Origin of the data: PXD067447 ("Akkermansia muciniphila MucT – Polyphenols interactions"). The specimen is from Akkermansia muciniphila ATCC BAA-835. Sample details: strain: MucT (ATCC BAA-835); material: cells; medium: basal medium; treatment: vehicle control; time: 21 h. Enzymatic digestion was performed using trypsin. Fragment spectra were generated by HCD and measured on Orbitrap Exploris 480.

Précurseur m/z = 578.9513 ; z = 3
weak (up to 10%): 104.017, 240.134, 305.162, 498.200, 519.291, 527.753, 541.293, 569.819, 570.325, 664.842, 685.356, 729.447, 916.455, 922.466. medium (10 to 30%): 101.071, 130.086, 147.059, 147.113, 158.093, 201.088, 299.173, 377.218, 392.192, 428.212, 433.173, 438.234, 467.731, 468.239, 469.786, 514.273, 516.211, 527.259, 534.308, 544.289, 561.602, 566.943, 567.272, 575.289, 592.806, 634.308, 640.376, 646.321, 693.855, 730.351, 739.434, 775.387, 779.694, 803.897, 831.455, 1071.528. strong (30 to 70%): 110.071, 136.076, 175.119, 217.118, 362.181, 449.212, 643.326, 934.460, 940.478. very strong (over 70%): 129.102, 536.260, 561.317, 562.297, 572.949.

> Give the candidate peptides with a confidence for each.
QGYTTIHCGKAHFGSK (99%)

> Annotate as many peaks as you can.
147.11 y1+, 438.23 y4+, 575.29 y5+, 646.32 y6+, 831.46 y8+, 934.46 y9+, 467.73 y9++, 1071.53 y10+, 536.26 y10++, 592.81 y11++, 643.33 y12++, 693.86 y13++, 775.39 y14++, 803.90 y15++, 129.10 y1-H2O+, 130.09 y1-NH3+, 217.12 y2-NH3+, 916.46 y9-H2O+, 527.26 y10-H2O++, 527.75 y10-NH3++, 433.17 b4-NH3+, 392.19 b7-H2O++, 101.07 a1+, 158.09 a2+, 572.95 precursor-H2O+++, 110.07 H immonium, 136.08 Y immonium

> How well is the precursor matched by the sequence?
The calculated value is m/z 578.9509, and the resulting error is +0.7 ppm.

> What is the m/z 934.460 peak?
For m/z 934.460, the assignment is y9+: the last 9 residues (CGKAHFGSK), charge 1+.

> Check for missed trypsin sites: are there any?
missed=1; after K10.